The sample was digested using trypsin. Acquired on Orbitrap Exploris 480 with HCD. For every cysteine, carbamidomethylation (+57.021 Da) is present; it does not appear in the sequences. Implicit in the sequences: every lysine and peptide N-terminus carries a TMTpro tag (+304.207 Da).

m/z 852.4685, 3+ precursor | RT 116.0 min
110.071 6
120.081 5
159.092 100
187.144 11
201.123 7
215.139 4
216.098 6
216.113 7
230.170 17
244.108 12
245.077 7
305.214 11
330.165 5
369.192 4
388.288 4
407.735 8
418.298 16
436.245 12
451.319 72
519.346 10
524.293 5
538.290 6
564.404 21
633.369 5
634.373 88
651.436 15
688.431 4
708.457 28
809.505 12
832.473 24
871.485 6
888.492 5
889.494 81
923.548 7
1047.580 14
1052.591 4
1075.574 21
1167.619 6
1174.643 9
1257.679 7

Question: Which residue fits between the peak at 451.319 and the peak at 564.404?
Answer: That is a gap of 113.085, so it matches leucine or isoleucine (L/I) (residue mass 113.084).

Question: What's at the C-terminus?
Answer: Lysine [K].

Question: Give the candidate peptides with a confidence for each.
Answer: LTDPTGWVTIDENTGSIK (99%)

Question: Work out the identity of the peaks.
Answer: 159.092 -> immonium W; 187.144 -> int(TI-CO); 201.123 -> int(VT); 215.139 -> int(TI); 216.098 -> int(NT); 216.113 -> int(GW-CO); 244.108 -> int(GW); 245.077 -> int(DE); 305.214 -> whole tag; 330.165 -> int(TID); 418.298 -> b1; 451.319 -> y1; 519.346 -> b2; 564.404 -> y2; 634.373 -> b3; 651.436 -> y3; 708.457 -> y4; 809.505 -> y5; 832.473 -> b5; 871.485 -> b6-H2O; 889.494 -> b6; 923.548 -> y6; 1047.580 -> a7; 1052.591 -> y7; 1075.574 -> b7; 1167.619 -> y8; 1174.643 -> b8; 1257.679 -> b9-H2O